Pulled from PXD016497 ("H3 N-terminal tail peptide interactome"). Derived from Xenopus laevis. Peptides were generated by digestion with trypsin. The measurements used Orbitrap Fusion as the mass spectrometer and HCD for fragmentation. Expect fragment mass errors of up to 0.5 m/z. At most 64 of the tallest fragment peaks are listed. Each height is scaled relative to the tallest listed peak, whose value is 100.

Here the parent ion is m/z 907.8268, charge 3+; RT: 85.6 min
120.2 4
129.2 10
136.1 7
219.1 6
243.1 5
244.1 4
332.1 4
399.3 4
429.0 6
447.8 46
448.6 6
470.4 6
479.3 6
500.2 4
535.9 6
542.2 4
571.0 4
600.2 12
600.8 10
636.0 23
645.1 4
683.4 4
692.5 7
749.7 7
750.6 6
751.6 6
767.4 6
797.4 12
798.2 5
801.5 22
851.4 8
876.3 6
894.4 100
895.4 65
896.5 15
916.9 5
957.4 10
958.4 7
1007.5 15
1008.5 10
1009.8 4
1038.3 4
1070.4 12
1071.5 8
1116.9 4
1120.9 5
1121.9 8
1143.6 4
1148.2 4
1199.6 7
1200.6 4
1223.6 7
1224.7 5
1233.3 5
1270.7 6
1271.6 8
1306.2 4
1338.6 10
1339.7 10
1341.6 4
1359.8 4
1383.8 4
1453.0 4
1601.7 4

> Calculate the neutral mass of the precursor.
Computed: 2720.459 Da. Method: (m/z − 1.00728) × 3.

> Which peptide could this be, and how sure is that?
KEGNASGVTLLEALDCIIPPQRPTAK, 99%

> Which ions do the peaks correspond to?
129.2 = y1-18 or b2(2+), 429.0 = b4, 447.8 = y8(2+), 479.3 = b10(2+), 500.2 = b5, 535.9 = b11(2+), 600.2 = b12(2+), 636.0 = b13(2+), 692.5 = b14(2+), 797.4 = y7, 798.2 = y7 isotope, 801.5 = b16(2+), 894.4 = y8, 895.4 = y8 isotope, 957.4 = b10, 958.4 = b10 isotope, 1007.5 = y9, 1008.5 = y9 isotope, 1070.4 = b11, 1071.5 = b11 isotope, 1199.6 = b12, 1200.6 = b12 isotope, 1223.6 = y11, 1224.7 = y11 isotope, 1270.7 = b13, 1338.6 = y12, 1339.7 = y12 isotope, 1383.8 = b14, 1601.7 = b16

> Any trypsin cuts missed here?
Count: 1. Location: after K1.

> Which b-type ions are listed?
b4, b5, b10, b11, b12, b13, b14 and b16.

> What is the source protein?
Elongation factor 1-alpha, oocyte form (eef1ao, P17507), residues 219 to 244.

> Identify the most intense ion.
That peak, m/z 894.4, is y8: the last 8 residues (PPQRPTAK), charge 1+.